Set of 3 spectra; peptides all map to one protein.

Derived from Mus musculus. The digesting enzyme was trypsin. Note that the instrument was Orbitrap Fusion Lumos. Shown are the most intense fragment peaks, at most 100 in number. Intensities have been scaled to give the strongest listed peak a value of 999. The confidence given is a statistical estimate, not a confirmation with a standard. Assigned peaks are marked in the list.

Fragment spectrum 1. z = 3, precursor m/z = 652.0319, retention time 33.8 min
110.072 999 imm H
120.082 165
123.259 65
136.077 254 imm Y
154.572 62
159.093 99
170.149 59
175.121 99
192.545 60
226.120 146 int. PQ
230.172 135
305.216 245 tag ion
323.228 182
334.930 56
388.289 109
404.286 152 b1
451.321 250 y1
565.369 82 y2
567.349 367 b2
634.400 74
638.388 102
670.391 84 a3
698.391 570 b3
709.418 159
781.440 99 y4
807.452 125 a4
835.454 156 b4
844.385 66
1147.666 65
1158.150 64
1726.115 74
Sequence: [TMTpro]-VYMHLPQTDNK[TMTpro] - 0.99

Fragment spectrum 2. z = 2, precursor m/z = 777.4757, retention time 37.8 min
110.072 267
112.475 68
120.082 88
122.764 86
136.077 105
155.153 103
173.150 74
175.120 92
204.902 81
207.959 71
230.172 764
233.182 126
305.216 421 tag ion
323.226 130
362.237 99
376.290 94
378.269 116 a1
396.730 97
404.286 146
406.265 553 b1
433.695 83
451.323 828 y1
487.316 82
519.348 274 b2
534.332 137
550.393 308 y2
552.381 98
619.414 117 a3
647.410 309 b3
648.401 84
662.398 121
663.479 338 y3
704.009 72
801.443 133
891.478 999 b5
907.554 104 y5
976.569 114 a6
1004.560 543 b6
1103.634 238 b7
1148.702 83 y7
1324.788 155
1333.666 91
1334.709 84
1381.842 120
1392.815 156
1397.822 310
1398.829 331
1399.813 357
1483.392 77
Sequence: [TMTpro]-TLQEDLVK[TMTpro] - 0.99

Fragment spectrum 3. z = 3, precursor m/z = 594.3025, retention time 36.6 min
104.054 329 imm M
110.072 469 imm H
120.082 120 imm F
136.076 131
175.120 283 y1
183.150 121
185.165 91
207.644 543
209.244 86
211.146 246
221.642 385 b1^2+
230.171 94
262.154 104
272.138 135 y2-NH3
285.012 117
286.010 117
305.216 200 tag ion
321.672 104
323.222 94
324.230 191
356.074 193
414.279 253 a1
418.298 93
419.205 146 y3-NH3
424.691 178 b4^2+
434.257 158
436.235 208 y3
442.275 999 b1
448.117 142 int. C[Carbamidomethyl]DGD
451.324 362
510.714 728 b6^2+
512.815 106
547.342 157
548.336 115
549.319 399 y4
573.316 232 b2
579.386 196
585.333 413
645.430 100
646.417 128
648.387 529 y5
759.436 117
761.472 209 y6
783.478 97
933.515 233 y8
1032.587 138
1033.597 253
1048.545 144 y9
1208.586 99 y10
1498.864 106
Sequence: [TMTpro]-HMC[Carbamidomethyl]DGDIVIFNR - 0.99

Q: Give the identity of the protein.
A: DNA-directed RNA polymerase II subunit RPB1 (Polr2a, P08775).